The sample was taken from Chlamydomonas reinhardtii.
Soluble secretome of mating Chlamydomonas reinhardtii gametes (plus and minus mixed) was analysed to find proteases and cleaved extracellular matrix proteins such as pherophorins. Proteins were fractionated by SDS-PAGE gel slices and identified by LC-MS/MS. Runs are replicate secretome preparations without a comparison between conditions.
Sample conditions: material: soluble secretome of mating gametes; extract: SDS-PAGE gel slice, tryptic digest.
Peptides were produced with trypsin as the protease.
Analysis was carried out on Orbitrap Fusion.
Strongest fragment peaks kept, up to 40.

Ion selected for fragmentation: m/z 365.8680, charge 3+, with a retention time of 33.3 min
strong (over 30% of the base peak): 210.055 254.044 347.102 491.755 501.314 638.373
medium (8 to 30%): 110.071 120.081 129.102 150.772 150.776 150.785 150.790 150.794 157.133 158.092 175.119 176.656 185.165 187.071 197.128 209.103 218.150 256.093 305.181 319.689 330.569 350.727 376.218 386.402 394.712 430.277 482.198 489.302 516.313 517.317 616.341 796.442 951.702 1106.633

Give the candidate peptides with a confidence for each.
1) LGESAHALAAR [near certain]

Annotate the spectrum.
110.07 is imm. H; 158.09 is y1-NH3; 175.12 is y1; 319.69 is y6^2; 430.28 is y4; 491.76 is y10^2; 501.31 is y5; 638.37 is y6; 796.44 is y8